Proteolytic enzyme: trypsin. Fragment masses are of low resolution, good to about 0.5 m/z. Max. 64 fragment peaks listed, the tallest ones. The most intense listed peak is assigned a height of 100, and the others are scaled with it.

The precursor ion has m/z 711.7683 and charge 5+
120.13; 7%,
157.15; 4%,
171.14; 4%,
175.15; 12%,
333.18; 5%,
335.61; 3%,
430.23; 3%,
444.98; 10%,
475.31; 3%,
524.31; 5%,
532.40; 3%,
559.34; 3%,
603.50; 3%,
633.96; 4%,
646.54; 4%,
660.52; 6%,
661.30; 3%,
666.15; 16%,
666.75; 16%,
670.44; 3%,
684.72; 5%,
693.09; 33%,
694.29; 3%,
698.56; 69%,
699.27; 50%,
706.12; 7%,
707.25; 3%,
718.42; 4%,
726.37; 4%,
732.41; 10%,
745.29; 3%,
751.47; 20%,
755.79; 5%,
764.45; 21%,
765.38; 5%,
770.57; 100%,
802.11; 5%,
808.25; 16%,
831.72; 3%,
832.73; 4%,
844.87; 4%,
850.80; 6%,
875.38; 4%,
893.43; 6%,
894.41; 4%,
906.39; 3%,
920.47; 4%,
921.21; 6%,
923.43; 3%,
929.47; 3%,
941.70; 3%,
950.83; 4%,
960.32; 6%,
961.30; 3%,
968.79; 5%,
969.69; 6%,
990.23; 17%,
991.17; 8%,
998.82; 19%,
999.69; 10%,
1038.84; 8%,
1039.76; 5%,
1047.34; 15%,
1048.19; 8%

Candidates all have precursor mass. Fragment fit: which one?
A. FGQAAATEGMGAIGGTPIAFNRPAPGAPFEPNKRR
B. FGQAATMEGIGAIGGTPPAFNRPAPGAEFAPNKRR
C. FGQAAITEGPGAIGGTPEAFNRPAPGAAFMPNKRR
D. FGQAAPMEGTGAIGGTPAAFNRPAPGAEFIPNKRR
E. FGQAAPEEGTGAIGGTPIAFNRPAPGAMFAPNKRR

Best fit: B
Per candidate, the matched b and y ions number 8 for A, 20 for B, 11 for C, 8 for D and 9 for E.

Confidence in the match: secure
Peak assignments: 175.15 (y1) | 333.18 (b3) | 444.98 (y7++) | 475.31 (b5) | 666.15 (y18+++) | 670.44 (y5) | 698.56 (y19+++) | 732.41 (y20+++) | 751.47 (y21+++) | 764.45 (y22-H2O+++ or y22-NH3+++) | 770.57 (y22+++) | 808.25 (a8 or y23+++) | 875.38 (b9-H2O) | 893.43 (b9) | 894.41 (b9 iso1) | 998.82 (y18++) | 1047.34 (y19++)